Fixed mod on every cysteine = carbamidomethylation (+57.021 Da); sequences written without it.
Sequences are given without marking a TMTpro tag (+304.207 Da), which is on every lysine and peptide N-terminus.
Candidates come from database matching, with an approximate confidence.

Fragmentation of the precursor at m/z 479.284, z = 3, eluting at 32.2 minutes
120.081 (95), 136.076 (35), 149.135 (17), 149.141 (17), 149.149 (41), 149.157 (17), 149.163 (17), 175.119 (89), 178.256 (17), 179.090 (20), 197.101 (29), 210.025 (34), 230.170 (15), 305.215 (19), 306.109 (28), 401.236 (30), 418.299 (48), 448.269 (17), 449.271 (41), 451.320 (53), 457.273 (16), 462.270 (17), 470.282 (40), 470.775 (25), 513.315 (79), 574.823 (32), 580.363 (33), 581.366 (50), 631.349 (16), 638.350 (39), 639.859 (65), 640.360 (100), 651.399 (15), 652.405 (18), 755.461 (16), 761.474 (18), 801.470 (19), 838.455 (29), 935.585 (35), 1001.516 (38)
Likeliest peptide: LYGREPQLR
Match confidence: 99%
Close rivals: -
PTMs: only the fixed ones
Theoretical neutral mass: 1434.8268 Da
Cleavages seen: 5 of 8
Measured neutral mass: 1434.830 Da
Residues the ladder does not order: G3-E5, P6-Q7
Peak annotations: 136.076 = Imm-Y, 175.119 = y1, 305.215 = tag ion, 418.299 = b1, 462.270 = b5++, 513.315 = y4, 574.823 = b7++, 581.366 = b2, 838.455 = y7-NH3, 1001.516 = y8-NH3

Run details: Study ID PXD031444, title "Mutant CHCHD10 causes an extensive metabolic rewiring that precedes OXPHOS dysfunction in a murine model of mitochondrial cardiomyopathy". Taxonomy: Mus musculus. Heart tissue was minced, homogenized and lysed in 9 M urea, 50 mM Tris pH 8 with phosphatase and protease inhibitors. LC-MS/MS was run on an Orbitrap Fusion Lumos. Experimental condition: material: heart. Enzymatic digestion was performed using trypsin. MS/MS on Orbitrap Fusion Lumos, fragmentation by HCD.